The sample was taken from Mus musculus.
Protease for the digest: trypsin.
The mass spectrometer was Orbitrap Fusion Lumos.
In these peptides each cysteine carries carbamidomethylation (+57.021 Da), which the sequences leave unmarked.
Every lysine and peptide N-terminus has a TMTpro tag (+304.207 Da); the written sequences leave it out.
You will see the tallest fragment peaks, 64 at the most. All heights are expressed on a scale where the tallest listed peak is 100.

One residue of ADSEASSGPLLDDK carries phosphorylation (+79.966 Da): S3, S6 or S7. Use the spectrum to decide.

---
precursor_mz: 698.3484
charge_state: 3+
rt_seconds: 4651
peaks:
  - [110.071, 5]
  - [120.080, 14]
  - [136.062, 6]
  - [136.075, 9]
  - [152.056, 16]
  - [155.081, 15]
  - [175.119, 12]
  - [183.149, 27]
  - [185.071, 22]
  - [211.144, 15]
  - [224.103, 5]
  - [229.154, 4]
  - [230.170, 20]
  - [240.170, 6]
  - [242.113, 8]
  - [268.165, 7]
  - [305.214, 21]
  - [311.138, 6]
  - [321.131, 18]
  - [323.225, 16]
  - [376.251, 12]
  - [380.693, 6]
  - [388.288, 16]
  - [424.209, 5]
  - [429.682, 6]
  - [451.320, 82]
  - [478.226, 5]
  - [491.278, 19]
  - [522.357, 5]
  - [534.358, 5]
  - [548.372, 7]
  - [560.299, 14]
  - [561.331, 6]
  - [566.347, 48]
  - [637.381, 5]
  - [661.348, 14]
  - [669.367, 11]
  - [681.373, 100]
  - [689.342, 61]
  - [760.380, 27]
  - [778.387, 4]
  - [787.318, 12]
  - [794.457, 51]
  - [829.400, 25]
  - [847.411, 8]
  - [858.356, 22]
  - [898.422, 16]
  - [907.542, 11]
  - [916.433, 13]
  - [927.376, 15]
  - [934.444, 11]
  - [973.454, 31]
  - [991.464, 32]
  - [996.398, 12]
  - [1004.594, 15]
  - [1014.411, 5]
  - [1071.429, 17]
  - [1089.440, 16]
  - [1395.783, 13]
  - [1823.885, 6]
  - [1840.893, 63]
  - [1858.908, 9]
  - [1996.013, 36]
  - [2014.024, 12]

Take b4 at 787.318 and b5 at 858.356: this evidence fits S3 and not S6. Evidence: b4 at 787.318 and b5 at 858.356. Fits S3. Does not fit S7. So it is S3: ADS[Phospho]EASSGPLLDDK.

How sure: confident
Assignments: 155.081 (GP internal), 183.149 (PL-CO internal), 211.144 (PL internal), 224.103 (SGP-H2O internal), 242.113 (SGP internal), 268.165 (GPL internal), 305.214 (intact tag), 376.251 (b1), 451.320 (y1), 491.278 (b2), 560.299 (b3-H3PO4), 566.347 (y2), 681.373 (y3), 689.342 (b4-H3PO4), 760.380 (b5-H3PO4), 787.318 (b4), 794.457 (y4), 847.411 (b6-H3PO4), 858.356 (b5), 907.542 (y5), 927.376 (b6-H2O), 934.444 (b7-H3PO4), 991.464 (b8-H3PO4), 1004.594 (y6), 1014.411 (b7-H2O), 1071.429 (b8-H2O), 1089.440 (b8)